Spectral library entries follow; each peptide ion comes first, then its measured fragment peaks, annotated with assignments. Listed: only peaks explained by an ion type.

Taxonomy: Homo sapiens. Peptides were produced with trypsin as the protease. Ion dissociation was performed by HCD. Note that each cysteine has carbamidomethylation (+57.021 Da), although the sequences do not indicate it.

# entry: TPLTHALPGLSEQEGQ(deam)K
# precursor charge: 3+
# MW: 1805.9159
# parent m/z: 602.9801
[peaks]
147.113|8.6 <y1>
155.081|23.3 <int. PG>
171.112|8.8 <a2>
173.128|25.9 <int. LS-CO>
199.071|13.9 <int. SE-H2O>
199.107|6.0 <b2>
201.123|26.2 <int. LS>
217.081|8.5 <int. SE>
268.166|6.1 <int. LPG>
275.652|14.7 <b5++>
310.149|14.8 <int. THA>
311.170|23.6 <b6++>
333.177|18.6 <y3>
367.713|6.3 <b7++>
423.235|6.8 <int. LTHA>
444.750|13.9 <b9++>
462.218|6.6 <y4>
520.289|12.8 <int. PLTHA>
532.290|14.3 <b5-H2O>
537.257|100.0 <y10++>
550.299|17.3 <b5>
573.254|8.6 <y5-NH3>
590.280|16.8 <y5>
621.335|48.2 <b6>
633.373|7.0 <int. PLTHAL>
719.320|16.2 <y6>
734.419|37.2 <b7>
806.349|79.2 <y7>
888.493|22.4 <b9>
919.433|15.6 <y8>
958.454|7.6 <y9-H2O>
976.457|47.9 <y9>
1073.509|49.2 <y10>
ID confidence: 0.99

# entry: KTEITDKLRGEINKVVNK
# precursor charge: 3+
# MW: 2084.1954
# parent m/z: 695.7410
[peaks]
129.103|100.0 <y1-H2O>
130.087|8.0 <y1-NH3>
147.113|11.7 <y1>
203.103|6.2 <int. TE-CO>
212.140|5.7 <b2-H2O>
213.124|5.6 <b2-NH3>
215.140|6.1 <int. IT>
230.150|6.9 <b2>
231.098|14.4 <int. TE>
243.147|8.5 <y2-H2O>
244.130|13.5 <y2-NH3>
261.156|39.8 <y2>
360.225|26.7 <y3>
459.294|9.2 <y4>
653.044|13.8 <y17+++>
688.353|13.0 <b6>
689.739|15.8 <precursor-H2O+++>
690.070|37.5 <precursor-NH3+++>
690.925|6.4 <y12-NH3++>
699.437|30.3 <y12++>
701.426|5.1 <y6>
749.915|12.9 <b13++>
798.473|12.8 <y14-H2O++>
807.473|18.8 <y14++>
813.963|10.0 <b14++>
854.491|14.9 <b15-H2O++>
854.992|24.3 <b15-NH3++>
863.499|10.0 <b15++>
864.010|20.6 <y15++>
904.521|7.0 <b16-NH3++>
913.034|10.2 <b16++>
920.028|14.0 <y16-NH3++>
928.537|26.0 <y16++>
961.541|7.0 <b17-NH3++>
970.048|12.2 <b17++>
970.554|25.4 <y17-NH3++>
979.061|42.8 <y17++>
ID confidence: 0.99

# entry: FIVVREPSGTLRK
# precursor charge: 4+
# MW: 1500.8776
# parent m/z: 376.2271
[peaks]
120.081|100.0 <Imm-F>
129.102|10.9 <y1-H2O>
130.087|2.9 <y1-NH3>
147.113|4.3 <y1>
185.165|10.8 <int. IV-CO>
213.160|3.3 <int. IV>
233.165|37.9 <a2>
259.176|2.1 <y4++>
261.161|5.6 <b2>
287.685|2.1 <y5++>
379.732|3.3 <y7++>
381.559|2.1 <y10+++>
385.220|2.8 <int. VRE>
414.582|16.7 <y11+++>
416.297|5.3 <y3>
484.288|7.3 <int. VVRE>
513.290|3.3 <y9-H2O++>
517.344|2.8 <y4>
522.302|13.1 <y9++>
562.830|8.9 <y10-H2O++>
571.836|38.4 <y10++>
574.368|9.4 <y5>
612.368|2.9 <y11-H2O++>
612.861|2.4 <y11-NH3++>
621.371|16.0 <y11++>
661.402|4.3 <y6>
ID confidence: 0.99